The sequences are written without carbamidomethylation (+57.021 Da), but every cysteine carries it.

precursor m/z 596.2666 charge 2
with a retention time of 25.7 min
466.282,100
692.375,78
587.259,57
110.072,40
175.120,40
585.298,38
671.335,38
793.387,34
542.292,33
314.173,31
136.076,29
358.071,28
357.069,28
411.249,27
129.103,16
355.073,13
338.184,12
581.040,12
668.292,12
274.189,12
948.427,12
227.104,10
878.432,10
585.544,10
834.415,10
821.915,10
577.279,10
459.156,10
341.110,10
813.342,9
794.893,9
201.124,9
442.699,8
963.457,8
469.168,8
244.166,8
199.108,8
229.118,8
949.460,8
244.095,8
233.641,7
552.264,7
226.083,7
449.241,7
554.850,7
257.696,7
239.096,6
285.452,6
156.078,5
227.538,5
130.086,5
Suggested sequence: QDNYEMHVR
Posterior probability: 0.99
Chemical formula: C49H74N16O17S; Calculated monoisotopic mass: 1190.5139 Da; Protein's organism: Homo sapiens; Neutral mass: 1190.519 Da; Order not shown by the fragments: Q1-D2, N3-Y4
Fragment assignments:
175.12	y1
274.19	y2
411.25	y3
542.29	y4
671.34	y5
244.10	b2
226.08	b2-18
341.11	b3-17
587.26	p-18^2+
110.07	immonium H
136.08	immonium Y

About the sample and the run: Source organism: Homo sapiens. Which fragmentation method? HCD.